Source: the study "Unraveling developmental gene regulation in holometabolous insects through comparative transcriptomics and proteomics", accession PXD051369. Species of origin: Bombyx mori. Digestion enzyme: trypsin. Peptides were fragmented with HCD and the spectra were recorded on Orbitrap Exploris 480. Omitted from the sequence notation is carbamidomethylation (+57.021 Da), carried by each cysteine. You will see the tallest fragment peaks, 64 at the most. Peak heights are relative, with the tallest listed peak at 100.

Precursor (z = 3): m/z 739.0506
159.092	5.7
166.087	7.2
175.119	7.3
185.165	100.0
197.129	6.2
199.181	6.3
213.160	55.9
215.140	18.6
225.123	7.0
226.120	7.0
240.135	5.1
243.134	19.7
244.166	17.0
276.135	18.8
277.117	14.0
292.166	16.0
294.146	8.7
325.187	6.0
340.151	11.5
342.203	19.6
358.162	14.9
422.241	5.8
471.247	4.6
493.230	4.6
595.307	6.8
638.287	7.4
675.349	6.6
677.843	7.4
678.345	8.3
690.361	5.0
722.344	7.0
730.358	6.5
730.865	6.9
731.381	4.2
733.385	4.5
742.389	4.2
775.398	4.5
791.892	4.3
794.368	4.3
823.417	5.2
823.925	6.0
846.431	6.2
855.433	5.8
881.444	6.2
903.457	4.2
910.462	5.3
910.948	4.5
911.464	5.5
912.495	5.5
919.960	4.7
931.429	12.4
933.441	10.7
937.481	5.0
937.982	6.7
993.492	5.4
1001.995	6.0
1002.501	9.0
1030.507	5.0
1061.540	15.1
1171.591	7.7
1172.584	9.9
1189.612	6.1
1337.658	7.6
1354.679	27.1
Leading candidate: VLELDYKPQVVHENEKQF
Match confidence: confident, 99%
Theoretical neutral mass: 2214.1321 Da; Intensity explained: 69%; Bonds covered: 11 of 17; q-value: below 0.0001; Protein: Beta-ureidopropionase (100329149, D2Y5R5); Observed mass: 2214.130 Da; Residues whose order the peaks leave open: V1-L2, L4-D5, P8-V10, E13-E15
Explained peaks:
ion	m/z
y1	166.087
a2	185.165
b2	213.160
internal-LE-28	215.140
internal-LE-18	225.123
internal-PQ	226.120
internal-LE	243.134
y2-18	276.135
y2-17	277.117
internal-YK	292.166
y2	294.146
internal-PQV	325.187
internal-ELD-18	340.151
b3	342.203
internal-ELD	358.162
y3	422.241
internal-LELD	471.247
y11(2+)	677.843
y11(2+)+i	678.345
internal-PQVVHE	690.361
b6	733.385
y6	794.368
y13(2+)	823.417
b14-18(2+)	823.925
y7	931.429
y15(2+)	937.481
y15(2+)+i	937.982
y16-17(2+)	993.492
y16(2+)	1001.995
y16(2+)+i	1002.501
y8	1030.507
y11-17	1337.658
y11	1354.679